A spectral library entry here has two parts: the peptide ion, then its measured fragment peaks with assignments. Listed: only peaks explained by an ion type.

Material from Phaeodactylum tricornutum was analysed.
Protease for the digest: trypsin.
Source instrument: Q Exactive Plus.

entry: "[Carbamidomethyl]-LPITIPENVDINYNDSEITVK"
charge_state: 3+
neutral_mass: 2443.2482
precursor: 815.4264
ms2:
- [171.11, 1892, "b1"]
- [246.18, 1028, "y2"]
- [268.17, 925, "b2"]
- [329.14, 1230, "int(NVD)"]
- [341.15, 5065, "int(PEN)"]
- [343.16, 943, "int(ENV)"]
- [347.23, 3246, "y3"]
- [381.25, 1856, "b3"]
- [460.31, 1218, "y4"]
- [464.29, 7246, "b4-H2O"]
- [482.30, 5127, "b4"]
- [577.37, 9999, "b5-H2O"]
- [595.38, 7091, "b5"]
- [668.33, 914, "int(PENVDI)"]
- [676.38, 2535, "y6"]
- [791.41, 2376, "y7"]
- [905.46, 4137, "y8"]
- [935.52, 1102, "b8"]
- [1068.52, 3422, "y9"]
- [1182.56, 4969, "y10"]
Posterior probability: 0.90

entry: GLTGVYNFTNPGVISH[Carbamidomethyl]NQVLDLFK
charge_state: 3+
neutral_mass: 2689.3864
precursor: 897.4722
ms2:
- [240.13, 1455, "int(TGV-H2O)"]
- [254.15, 4865, "b3-H2O"]
- [258.14, 3550, "int(TGV)"]
- [272.16, 2399, "b3"]
- [276.17, 1859, "y2-H2O"]
- [294.18, 7365, "y2"]
- [311.17, 6285, "b4-H2O"]
- [329.18, 4517, "b4"]
- [345.15, 2539, "int(NFT-H2O)"]
- [363.16, 2122, "int(NFT)"]
- [368.19, 5557, "int(NPGV)"]
- [400.25, 3938, "a5"]
- [407.26, 6293, "y3"]
- [410.24, 2017, "b5-H2O"]
- [425.18, 2039, "int(YNF)"]
- [428.25, 2401, "b5"]
- [522.29, 4236, "y4"]
- [635.38, 2650, "y5"]
- [734.44, 1657, "y6"]
- [812.44, 9999, "y14²⁺"]
- [869.47, 1958, "y15²⁺"]
- [919.99, 1673, "y16²⁺"]
- [976.54, 3338, "y8"]
- [993.52, 1542, "y17²⁺"]
- [1132.08, 1326, "y19²⁺"]
- [1132.57, 2193, "y19²⁺ M+1"]
- [1170.62, 2112, "y9"]
- [1257.66, 5826, "y10"]
- [1370.74, 3860, "y11"]
- [1469.80, 1961, "y12"]
- [1623.88, 6870, "y14"]
- [1737.91, 1296, "y15"]
Posterior probability: 0.90